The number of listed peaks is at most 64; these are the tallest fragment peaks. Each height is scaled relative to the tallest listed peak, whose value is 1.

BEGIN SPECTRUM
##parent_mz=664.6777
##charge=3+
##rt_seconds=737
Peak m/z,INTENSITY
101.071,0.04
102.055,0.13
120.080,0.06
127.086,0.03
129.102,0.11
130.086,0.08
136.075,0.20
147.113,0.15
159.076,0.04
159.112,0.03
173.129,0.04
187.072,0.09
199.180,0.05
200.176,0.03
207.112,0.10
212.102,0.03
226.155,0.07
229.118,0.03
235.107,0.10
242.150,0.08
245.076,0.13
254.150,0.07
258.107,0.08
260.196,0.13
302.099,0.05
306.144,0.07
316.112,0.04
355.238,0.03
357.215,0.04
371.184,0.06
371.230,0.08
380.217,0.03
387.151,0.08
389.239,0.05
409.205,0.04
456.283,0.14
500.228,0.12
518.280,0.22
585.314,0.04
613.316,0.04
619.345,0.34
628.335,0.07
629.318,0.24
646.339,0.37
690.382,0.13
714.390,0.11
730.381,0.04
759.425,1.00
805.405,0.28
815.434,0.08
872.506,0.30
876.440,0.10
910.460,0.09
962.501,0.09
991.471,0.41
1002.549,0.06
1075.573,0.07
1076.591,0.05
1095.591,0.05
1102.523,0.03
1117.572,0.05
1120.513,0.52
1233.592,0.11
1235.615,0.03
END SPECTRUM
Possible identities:
#1 KVEVYADADEILQEEIK: 0.99
Mods: none
Molecular formula: C88H142N20O32
Precursor error: +0.7 ppm
Explained intensity: 80%
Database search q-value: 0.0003
Neutral mass: 1991.011 Da
Order taken from the database: K1-E3
Annotation:
* 101.071 = immonium Q
* 102.055 = immonium E
* 129.102 = y1-H2O
* 130.086 = y1-NH3
* 136.075 = immonium Y
* 147.113 = y1
* 159.076 = internal AD-CO
* 187.072 = internal AD
* 200.176 = a2
* 207.112 = internal YA-CO
* 229.118 = internal VE
* 235.107 = internal YA
* 242.150 = internal LQ
* 245.076 = internal DE
* 258.107 = internal QE
* 260.196 = y2
* 302.099 = internal DAD
* 316.112 = internal ADE
* 357.215 = b3
* 371.230 = y3-H2O
* 380.217 = y6²⁺
* 387.151 = internal QEE
* 389.239 = y3
* 456.283 = b4
* 518.280 = y4
* 619.345 = b5
* 628.335 = y5-H2O
* 629.318 = y5-NH3
* 646.339 = y5
* 690.382 = b6
* 759.425 = y6
* 805.405 = b7
* 872.506 = y7
* 876.440 = b8
* 991.471 = b9
* 1120.513 = b10
* 1233.592 = b11

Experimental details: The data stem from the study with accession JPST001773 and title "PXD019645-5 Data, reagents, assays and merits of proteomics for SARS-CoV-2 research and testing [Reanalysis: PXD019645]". Digestion protease: trypsin. The instrument was Orbitrap Fusion Lumos.